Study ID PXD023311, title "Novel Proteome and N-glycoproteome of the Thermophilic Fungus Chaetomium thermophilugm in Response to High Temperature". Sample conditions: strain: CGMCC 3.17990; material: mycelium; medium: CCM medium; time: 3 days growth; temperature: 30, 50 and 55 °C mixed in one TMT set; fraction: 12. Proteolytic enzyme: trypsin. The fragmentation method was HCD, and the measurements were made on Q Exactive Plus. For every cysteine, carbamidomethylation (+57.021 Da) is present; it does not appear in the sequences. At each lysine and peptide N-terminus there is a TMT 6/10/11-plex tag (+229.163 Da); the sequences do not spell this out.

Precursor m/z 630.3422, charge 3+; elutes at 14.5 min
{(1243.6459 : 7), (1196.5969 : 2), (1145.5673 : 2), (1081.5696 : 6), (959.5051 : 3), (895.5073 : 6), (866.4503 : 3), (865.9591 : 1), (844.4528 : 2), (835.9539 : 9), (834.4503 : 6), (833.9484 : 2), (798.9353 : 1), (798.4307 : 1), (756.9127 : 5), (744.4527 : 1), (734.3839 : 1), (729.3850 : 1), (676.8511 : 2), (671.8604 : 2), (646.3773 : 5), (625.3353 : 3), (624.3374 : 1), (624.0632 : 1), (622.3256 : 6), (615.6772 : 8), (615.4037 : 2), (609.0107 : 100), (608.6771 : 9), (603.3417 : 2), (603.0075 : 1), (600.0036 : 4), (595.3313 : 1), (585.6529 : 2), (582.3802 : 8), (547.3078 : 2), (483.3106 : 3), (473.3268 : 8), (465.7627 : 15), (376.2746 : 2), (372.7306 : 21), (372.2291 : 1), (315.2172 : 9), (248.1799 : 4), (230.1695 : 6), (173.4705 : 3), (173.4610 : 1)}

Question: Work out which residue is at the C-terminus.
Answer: Lysine [K].

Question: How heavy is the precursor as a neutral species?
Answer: 1888.005 Da [(m/z − 1.00728) × 3].

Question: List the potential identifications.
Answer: M(+15.99)GLVPTDADDRPK
ID confidence: high

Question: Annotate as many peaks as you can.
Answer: tag ion = 230.1695, y3++ = 315.2172, y4++ = 372.7306, y1 = 376.2746, y6++ = 465.7627, y2 = 473.3268, b3-CH4SO = 483.3106, b3 = 547.3078, b4-CH4SO = 582.3802, parent-CH4SO+++ = 609.0107, y9++ = 622.3256, parent-H2O+++ = 624.3374, b4 = 646.3773, y10++ = 671.8604, y4 = 744.4527, y12++ = 756.9127, b7-CH4SO = 895.5073, b7 = 959.5051, b9-CH4SO = 1081.5696, b9 = 1145.5673, b10-CH4SO = 1196.5969, y9 = 1243.6459

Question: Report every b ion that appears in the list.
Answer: b3, b4, b7 and b9.

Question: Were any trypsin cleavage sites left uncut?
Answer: No missed sites.

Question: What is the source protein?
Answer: Peptidyl-prolyl cis-trans isomerase (CTHT_0014950, G0S1V3, Chaetomium thermophilum), residues 133 to 145.

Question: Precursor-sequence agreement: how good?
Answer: Error -4.3 ppm vs. calculated m/z 630.3449.